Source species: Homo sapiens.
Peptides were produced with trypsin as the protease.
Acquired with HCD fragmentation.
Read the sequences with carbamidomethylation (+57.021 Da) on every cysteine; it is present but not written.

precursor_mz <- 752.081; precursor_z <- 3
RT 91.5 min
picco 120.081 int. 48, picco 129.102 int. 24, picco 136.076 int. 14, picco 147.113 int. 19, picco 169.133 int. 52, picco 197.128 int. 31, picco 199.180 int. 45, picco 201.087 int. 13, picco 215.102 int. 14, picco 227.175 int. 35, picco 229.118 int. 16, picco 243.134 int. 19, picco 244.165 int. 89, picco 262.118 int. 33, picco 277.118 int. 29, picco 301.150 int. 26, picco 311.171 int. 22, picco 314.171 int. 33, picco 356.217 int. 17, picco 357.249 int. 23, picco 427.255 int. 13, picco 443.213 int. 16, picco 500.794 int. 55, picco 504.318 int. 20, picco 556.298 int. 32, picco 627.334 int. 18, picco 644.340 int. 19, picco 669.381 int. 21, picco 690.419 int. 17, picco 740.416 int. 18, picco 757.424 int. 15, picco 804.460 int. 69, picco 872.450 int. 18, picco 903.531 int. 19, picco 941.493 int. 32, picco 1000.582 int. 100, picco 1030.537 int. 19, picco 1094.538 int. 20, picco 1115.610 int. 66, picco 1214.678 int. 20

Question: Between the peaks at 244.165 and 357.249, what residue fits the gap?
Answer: Taking the difference yields 113.084, in agreement with leucine or isoleucine (L/I), residue mass 113.084.

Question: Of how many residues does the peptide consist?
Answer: The peptide is 22 residues long.

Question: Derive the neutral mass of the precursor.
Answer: 2253.221 Da, which is the difference m/z − 1.00728 multiplied by 3.

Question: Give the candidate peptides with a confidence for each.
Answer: LLEAQ[+0.9840]IASGGVVDPVNSVFLPK
Assignment confidence: firm, 99%

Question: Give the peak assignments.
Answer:
147.113 → y1+
244.165 → y2+
357.249 → y3+
504.318 → y4+
690.419 → y6+
804.460 → y7+
903.531 → y8+
1000.582 → y9+
500.794 → y9++
1115.610 → y10+
1214.678 → y11+
227.175 → b2+
356.217 → b3+
427.255 → b4+
556.298 → b5+
669.381 → b6+
740.416 → b7+
941.493 → b10+
129.102 → y1-H2O+
199.180 → a2+
169.133 → int(PV-CO)
197.128 → int(PV)
201.087 → int(EA)
215.102 → int(VD)
243.134 → int(LE)
301.150 → int(VNS)
311.171 → int(PVN)
314.171 → int(LEA)
443.213 → int(LEAQ[+0.9840])
644.340 → int(PVNSVF)
120.081 → immonium F

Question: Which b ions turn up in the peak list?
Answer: b2, b3, b4, b5, b6, b7 and b10.